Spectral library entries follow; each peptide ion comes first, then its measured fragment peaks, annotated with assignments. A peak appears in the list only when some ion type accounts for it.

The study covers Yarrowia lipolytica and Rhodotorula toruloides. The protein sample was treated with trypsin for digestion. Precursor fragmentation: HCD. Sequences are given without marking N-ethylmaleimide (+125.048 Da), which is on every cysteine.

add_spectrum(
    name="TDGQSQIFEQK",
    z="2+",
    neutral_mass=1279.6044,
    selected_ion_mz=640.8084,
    ms2={120.080: (6, "imm F"), 129.101: (31, "y1-H2O"), 130.086: (13, "y1-NH3"), 147.112: (40, "y1"), 199.071: (14, "b2-H2O"), 217.080: (21, "b2"), 257.161: (16, "y2-H2O"), 258.144: (33, "y2-NH3"), 273.121: (11, "internal GQS"), 275.172: (28, "y2"), 301.114: (12, "internal DGQ"), 384.150: (16, "b4-H2O"), 386.202: (28, "y3-H2O"), 402.163: (30, "b4"), 404.212: (33, "y3"), 551.282: (80, "y4"), 590.292: (15, "y10++"), 599.237: (12, "b6-H2O"), 617.251: (12, "b6"), 631.801: (42, "precursor-H2O++"), 664.368: (58, "y5"), 730.334: (25, "b7"), 775.399: (12, "y6-NH3"), 792.428: (33, "y6"), 879.456: (100, "y7"), 1007.514: (19, "y8"), 1064.532: (36, "y9"), 1179.559: (24, "y10")}
)
Match probability: 99%

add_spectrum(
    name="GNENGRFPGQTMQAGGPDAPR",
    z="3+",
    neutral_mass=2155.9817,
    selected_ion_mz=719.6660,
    ms2={200.101: (17, "internal QA"), 272.170: (15, "y2"), 343.209: (24, "y3"), 425.710: (14, "y9-H2O++"), 555.286: (20, "y5"), 571.258: (13, "b11-NH3++"), 579.766: (31, "b11++"), 612.316: (18, "y6"), 636.282: (14, "b12-H2O++"), 645.288: (16, "b12++"), 669.329: (100, "y7"), 709.328: (12, "b13++"), 740.366: (88, "y8"), 775.348: (32, "b7"), 851.398: (22, "y9-NH3"), 868.425: (71, "y9"), 928.939: (17, "y18++"), 929.421: (19, "b9"), 993.470: (16, "y19++"), 999.473: (15, "y10"), 1057.474: (28, "b10"), 1158.531: (18, "b11"), 1289.581: (13, "b12")}
)
Match probability: 99%

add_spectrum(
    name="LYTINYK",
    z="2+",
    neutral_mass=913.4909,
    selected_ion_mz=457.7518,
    ms2={129.102: (3, "y1-H2O"), 130.086: (2, "y1-NH3"), 136.075: (50, "imm Y"), 147.112: (4, "y1"), 187.143: (4, "internal TI-CO"), 197.128: (4, "internal TI-H2O"), 215.139: (6, "internal TI"), 228.133: (2, "internal IN"), 249.159: (66, "a2"), 250.118: (4, "internal NY-CO"), 265.118: (2, "internal YT"), 277.154: (13, "b2"), 278.113: (2, "internal NY"), 292.166: (1, "y2-H2O"), 310.176: (10, "y2"), 329.182: (9, "internal TIN"), 360.192: (2, "b3-H2O"), 378.202: (2, "b3"), 392.205: (4, "y6-H2O++"), 401.210: (2, "y6++"), 407.192: (4, "y3-NH3"), 424.219: (19, "y3"), 448.747: (14, "precursor-H2O++"), 492.244: (4, "internal YTIN"), 537.303: (12, "y4"), 620.338: (3, "y5-H2O"), 621.319: (1, "y5-NH3"), 638.350: (100, "y5"), 783.402: (20, "y6-H2O"), 801.412: (40, "y6")}
)
Match probability: 99%

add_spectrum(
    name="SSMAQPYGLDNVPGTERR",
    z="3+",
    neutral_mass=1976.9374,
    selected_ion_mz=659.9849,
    ms2={147.075: (1, "a2"), 175.070: (1, "b2"), 175.119: (1, "y1"), 200.103: (1, "internal AQ"), 203.084: (2, "internal MA"), 226.118: (1, "internal QP"), 288.100: (6, "b3-H2O"), 306.111: (4, "b3"), 331.143: (2, "internal MAQ"), 331.218: (1, "y2"), 359.137: (1, "b4-H2O"), 377.147: (6, "b4"), 431.231: (5, "internal PYGL"), 464.751: (5, "y8++"), 487.196: (3, "b5-H2O"), 505.203: (2, "b5"), 522.267: (1, "y9++"), 546.256: (1, "internal PYGLD"), 607.318: (3, "y11++"), 688.848: (5, "y12++"), 698.354: (1, "y6-NH3"), 715.380: (2, "y6"), 728.370: (3, "y13-H2O++"), 728.861: (2, "y13-NH3++"), 737.374: (100, "y13++"), 792.398: (4, "y14-H2O++"), 792.889: (14, "y14-NH3++"), 801.402: (11, "y14++"), 836.922: (24, "y15++"), 893.934: (1, "y16-NH3++"), 902.443: (7, "y16++"), 928.493: (2, "y8")}
)
Match probability: 99%